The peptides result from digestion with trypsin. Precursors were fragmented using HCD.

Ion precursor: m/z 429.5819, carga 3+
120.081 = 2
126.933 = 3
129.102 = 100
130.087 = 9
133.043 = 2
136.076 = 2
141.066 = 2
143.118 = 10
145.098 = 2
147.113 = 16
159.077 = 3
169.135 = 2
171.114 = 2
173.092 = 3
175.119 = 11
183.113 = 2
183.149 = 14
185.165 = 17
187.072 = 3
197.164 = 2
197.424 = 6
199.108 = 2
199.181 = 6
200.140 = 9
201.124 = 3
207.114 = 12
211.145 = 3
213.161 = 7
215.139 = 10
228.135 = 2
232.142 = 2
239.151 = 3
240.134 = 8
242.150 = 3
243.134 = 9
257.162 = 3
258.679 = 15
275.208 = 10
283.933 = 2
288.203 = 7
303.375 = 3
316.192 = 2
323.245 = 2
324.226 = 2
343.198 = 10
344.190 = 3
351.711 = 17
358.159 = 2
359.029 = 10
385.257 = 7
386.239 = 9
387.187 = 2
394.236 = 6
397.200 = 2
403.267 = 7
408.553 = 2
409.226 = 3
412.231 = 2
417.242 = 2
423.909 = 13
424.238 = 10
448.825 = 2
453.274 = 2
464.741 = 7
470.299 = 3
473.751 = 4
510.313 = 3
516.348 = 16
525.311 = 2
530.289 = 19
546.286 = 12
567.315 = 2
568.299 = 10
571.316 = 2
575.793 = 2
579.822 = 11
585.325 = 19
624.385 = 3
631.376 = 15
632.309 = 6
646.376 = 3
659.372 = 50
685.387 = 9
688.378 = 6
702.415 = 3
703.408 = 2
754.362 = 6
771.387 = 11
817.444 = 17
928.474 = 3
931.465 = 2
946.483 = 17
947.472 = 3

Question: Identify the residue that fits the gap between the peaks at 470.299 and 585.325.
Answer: The spacing comes out at 115.026. That corresponds to aspartate (D), residue mass 115.027.

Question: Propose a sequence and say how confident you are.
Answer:
1. KVLEDADLQKK | 99%

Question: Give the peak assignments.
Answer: y1-H2O at 129.10 | y1-NH3 at 130.09 | y1 at 147.11 | int(DA-CO) at 159.08 | int(VL-CO) at 185.17 | int(DA) at 187.07 | b2-NH3 at 211.15 | int(VL) at 213.16 | int(LE-CO) at 215.14 | int(LQ) at 242.15 | int(LE) at 243.13 | int(QK) at 257.16 | y4^2+ at 258.68 | y2 at 275.21 | y5^2+ at 316.19 | b3-H2O at 323.25 | b3-NH3 at 324.23 | y6-NH3^2+ at 343.20 | y6^2+ at 351.71 | int(LED) at 358.16 | y3-H2O at 385.26 | y3-NH3 at 386.24 | y3 at 403.27 | y7^2+ at 409.23 | p-NH3^3+ at 423.91 | b4-NH3 at 453.27 | y8-H2O^2+ at 464.74 | b4 at 470.30 | y8^2+ at 473.75 | y4 at 516.35 | y9^2+ at 530.29 | b5-H2O at 567.32 | b5-NH3 at 568.30 | y10^2+ at 579.82 | b5 at 585.33 | y5 at 631.38 | y6-NH3 at 685.39 | y6 at 702.42 | b7-NH3 at 754.36 | b7 at 771.39 | y7 at 817.44 | y8-H2O at 928.47 | y8 at 946.48

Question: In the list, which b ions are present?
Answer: b4, b5 and b7.

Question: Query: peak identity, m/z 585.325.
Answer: The ion b5 accounts for m/z 585.325: the first 5 residues (KVLED), charge 1+.